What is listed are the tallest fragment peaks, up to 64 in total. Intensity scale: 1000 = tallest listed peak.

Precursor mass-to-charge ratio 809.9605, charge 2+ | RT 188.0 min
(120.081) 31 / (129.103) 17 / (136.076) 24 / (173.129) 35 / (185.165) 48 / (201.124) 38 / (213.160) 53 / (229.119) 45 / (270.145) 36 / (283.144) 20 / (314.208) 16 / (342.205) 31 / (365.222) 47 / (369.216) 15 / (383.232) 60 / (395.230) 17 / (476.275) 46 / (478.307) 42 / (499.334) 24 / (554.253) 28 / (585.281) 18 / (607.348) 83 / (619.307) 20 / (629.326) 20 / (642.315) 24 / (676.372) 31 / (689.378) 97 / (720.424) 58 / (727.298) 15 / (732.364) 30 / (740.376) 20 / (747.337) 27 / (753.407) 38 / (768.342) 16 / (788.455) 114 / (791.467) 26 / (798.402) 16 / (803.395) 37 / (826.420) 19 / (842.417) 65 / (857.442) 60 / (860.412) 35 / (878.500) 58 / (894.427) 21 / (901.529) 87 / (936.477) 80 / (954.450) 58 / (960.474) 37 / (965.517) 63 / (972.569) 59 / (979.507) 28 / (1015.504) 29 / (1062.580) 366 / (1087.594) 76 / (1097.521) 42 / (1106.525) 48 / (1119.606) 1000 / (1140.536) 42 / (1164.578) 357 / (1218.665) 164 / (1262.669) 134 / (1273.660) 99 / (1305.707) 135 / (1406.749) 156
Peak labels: 120.081 [Imm-F], 129.103 [y1-H2O], 173.129 [internal-VT-CO], 185.165 [a2], 201.124 [internal-VT], 213.160 [b2], 314.208 [b3], 383.232 [b4-H2O], 478.307 [y4], 607.348 [y5], 720.424 [y6], 753.407 [y15(2+)], 791.467 [y7], 878.500 [y8], 965.517 [y9], 1062.580 [y10], 1119.606 [y11], 1218.665 [y12], 1305.707 [y13], 1406.749 [y14]
Peptide candidates:
1. IVTSVGPSSAIEFALK, probability 99%
Mass error: +5.4 ppm | Share of listed intensity explained: 53% | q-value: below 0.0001 | Protein: DJ-1 family protein (BN1205_031580, B9PZH8) | Position in protein: 219-234 | Species: Toxoplasma gondii | Order not fixed by the main ion series: F13-K16

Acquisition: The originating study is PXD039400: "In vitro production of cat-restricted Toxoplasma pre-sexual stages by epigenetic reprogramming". The study covers Homo sapiens and Toxoplasma gondii RH. Conditions of this sample: strain: RH AP2XII-1 mAID / AP2XI-2 mAID; material: infected human foreskin fibroblast cells; genotype: AP2XII-1 and AP2XI-2 conditional double knockdown (auxin-inducible degron); treatment: indole-3-acetic acid (AP2 depletion); time: 48 h; medium: DMEM with 10% fetal bovine serum. The protein sample was treated with trypsin for digestion. Acquired on Q Exactive HF.